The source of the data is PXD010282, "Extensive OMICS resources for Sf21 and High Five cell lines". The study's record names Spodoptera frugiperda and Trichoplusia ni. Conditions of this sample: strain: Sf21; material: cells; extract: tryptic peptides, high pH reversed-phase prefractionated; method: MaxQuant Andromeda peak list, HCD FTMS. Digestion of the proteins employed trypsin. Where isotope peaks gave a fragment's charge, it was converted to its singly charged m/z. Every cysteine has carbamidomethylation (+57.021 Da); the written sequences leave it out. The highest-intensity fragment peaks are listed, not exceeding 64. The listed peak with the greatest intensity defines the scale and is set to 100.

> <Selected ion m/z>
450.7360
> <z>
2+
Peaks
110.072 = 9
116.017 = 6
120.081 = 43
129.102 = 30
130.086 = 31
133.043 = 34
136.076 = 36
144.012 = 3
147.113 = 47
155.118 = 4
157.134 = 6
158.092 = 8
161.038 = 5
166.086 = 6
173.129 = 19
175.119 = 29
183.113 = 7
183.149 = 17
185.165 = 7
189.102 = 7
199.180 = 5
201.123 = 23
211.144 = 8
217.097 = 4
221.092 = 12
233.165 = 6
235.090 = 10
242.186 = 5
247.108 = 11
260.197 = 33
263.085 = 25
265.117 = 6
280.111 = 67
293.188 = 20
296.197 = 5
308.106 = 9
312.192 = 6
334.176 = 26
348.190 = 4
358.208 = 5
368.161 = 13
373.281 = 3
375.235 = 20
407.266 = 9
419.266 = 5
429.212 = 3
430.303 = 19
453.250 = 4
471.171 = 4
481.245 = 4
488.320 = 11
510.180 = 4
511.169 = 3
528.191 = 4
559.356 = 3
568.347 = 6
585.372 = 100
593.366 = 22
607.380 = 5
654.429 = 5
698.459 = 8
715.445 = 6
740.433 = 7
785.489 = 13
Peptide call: CFYGLIK - 99%
Mods: only the fixed ones; Chemical formula: C43H65N9O10S; Monoisotopic mass: 899.4575 Da; Error: -0.1 ppm; Intensity explained: 48%; Backbone bonds with an ion: 6 of 6; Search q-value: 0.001; Measured neutral mass: 899.457 Da; Order not shown by the fragments: none
Labelled peaks:
  120.081 immonium F
  129.102 y1-H2O
  130.086 y1-NH3
  133.043 a1
  136.076 immonium Y
  147.113 y1
  242.186 y2-H2O
  260.197 y2
  280.111 a2
  308.106 b2
  334.176 internal YGL
  368.161 internal FYG
  373.281 y3
  430.303 y4
  471.171 b3
  481.245 internal FYGL
  510.180 b4-H2O
  528.191 b4
  593.366 y5
  740.433 y6